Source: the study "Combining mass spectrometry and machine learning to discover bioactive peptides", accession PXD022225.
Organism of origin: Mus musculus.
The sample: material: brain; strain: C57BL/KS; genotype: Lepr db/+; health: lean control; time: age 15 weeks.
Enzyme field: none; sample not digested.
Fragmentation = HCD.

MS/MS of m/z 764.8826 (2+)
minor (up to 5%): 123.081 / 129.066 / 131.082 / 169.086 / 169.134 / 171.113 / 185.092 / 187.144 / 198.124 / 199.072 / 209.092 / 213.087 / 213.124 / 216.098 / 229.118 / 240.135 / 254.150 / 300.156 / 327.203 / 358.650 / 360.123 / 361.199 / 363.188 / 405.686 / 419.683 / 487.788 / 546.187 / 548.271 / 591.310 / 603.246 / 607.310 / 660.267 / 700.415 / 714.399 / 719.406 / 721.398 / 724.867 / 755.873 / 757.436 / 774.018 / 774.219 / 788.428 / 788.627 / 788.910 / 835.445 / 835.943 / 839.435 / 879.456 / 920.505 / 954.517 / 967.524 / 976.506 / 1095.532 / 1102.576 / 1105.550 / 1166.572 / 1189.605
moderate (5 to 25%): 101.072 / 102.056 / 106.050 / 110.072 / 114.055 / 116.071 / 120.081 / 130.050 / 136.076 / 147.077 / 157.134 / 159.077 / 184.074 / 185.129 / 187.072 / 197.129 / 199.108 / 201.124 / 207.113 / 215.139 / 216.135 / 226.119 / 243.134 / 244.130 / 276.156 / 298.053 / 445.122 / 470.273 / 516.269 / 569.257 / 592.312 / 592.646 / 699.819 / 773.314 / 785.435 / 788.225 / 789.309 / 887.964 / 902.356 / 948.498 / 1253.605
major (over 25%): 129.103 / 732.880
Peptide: RVVDLMAYM[Oxidation]ASKE
Estimated probability: 90%
Mods: oxidation on M9
Chemical formula: C65H109N17O21S2
Theoretical neutral mass: 1527.7425 Da
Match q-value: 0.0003
Order not fixed by the main ion series: R1-D4, L5-M6, K12-E13
Matched peaks: parent-CH4SO²⁺ = 732.880; immonium E = 102.056; immonium Y = 136.076; y2 = 276.156; b7 = 785.435; y1-H2O = 130.050; b8 = 948.498; b4 = 470.273; b11 = 1253.605; b6 = 714.399; y3 = 363.188; b11-CH4SO = 1189.605; parent-H2O²⁺ = 755.873; b9²⁺ = 548.271; b10 = 1166.572; b9 = 1095.532; b10-CH4SO = 1102.576; a8 = 920.505; a7 = 757.436